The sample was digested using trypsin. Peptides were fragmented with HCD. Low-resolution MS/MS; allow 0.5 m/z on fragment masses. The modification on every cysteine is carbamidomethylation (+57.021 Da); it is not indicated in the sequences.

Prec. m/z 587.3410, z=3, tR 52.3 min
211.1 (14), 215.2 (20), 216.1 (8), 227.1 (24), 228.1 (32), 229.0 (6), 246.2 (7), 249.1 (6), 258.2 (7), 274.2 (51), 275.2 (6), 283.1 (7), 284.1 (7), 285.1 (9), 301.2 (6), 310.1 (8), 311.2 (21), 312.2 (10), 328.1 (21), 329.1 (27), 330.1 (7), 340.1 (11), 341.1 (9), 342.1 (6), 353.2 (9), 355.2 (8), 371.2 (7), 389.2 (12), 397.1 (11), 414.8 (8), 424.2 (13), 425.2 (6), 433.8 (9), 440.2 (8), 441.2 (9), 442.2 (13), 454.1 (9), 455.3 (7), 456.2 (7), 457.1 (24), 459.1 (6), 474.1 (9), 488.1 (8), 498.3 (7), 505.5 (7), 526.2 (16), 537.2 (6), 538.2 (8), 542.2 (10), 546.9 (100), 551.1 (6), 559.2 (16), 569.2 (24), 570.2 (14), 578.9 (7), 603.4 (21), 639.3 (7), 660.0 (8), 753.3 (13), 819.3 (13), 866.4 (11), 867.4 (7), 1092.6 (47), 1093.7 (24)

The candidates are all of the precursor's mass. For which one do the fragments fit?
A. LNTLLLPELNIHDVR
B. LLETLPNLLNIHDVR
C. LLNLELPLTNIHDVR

Answer: A
How many b and y ions does each candidate match? 15 for A, 12 for B and 8 for C.

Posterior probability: 0.99
Annotated peaks: {"211.1": "b2-NH3", "228.1": "b2", "274.2": "y2", "301.2": "a3", "329.1": "b3", "371.2": "y3-H2O", "389.2": "y3", "424.2": "b4-H2O", "433.8": "y7^2", "442.2": "b4", "498.3": "y8^2", "526.2": "y4", "546.9": "y9^2", "603.4": "y10^2", "639.3": "y5", "660.0": "y11^2", "753.3": "y6", "866.4": "y7", "867.4": "y7+i", "1092.6": "y9", "1093.7": "y9+i"}